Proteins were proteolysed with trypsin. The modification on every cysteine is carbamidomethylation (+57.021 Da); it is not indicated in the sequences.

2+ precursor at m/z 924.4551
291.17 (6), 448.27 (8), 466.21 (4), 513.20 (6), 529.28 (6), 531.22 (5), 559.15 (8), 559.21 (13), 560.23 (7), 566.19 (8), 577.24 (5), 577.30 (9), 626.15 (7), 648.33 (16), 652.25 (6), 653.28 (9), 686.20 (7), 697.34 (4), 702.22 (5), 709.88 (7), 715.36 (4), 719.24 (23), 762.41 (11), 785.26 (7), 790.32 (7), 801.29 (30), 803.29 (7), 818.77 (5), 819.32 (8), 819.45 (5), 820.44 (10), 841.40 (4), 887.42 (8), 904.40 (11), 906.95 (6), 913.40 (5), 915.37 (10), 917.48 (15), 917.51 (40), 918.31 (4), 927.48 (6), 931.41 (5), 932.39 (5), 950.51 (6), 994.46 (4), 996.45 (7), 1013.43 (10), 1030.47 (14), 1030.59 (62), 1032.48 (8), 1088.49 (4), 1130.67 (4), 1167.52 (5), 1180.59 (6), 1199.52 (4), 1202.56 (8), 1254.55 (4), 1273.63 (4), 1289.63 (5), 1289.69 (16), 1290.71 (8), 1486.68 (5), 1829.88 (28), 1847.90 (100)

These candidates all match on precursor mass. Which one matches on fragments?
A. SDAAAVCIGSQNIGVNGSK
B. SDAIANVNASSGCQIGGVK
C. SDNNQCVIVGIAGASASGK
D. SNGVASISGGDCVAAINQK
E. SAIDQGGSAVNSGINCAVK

Select C (SDNNQCVIVGIAGASASGK). Per candidate, the matched b and y ions number 1 for A, 1 for B, 11 for C, 0 for D and 0 for E.

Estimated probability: 99%
Peak identities: 291.17 (y3), 531.22 (a5), 559.21 (b5), 577.30 (y7), 648.33 (y8), 702.22 (b6-NH3), 719.24 (b6), 801.29 (b7-NH3), 913.40 (b8-H2O), 917.51 (y11), 931.41 (b8), 1013.43 (b9-NH3), 1030.47 (b9), 1030.59 (y12), 1289.69 (y14), 1486.68 (b15), 1847.90 (precursor)